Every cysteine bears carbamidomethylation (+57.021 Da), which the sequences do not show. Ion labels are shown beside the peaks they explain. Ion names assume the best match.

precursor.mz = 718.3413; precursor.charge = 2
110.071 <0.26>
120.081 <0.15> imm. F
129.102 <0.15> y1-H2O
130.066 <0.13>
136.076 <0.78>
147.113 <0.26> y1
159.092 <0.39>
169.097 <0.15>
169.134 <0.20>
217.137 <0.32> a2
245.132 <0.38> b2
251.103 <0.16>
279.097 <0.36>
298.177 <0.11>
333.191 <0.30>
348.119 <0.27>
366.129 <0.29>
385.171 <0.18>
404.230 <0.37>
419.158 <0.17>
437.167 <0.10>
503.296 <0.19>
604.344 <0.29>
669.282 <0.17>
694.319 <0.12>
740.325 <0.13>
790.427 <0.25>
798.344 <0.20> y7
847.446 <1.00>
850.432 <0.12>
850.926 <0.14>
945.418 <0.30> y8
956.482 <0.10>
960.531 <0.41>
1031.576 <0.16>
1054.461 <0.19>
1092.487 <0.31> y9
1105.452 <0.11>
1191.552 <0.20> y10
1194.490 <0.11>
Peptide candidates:
1) LMVFFSSCMSVK [probable]
Calculated monoisotopic mass: 1434.6710 Da | Mass error: -2.0 ppm | Cleavages seen: 5 of 11 | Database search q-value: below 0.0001 | Protein match: ATP-dependent RNA helicase DDX18 (DDX18, Q9NVP1) | Order not shown by the fragments: L1-M2, S6-V11

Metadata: Source species: Homo sapiens. Conditions of this sample: material: cell lysate affinity pull-down. Protease: trypsin. Acquired on Q Exactive Plus with HCD.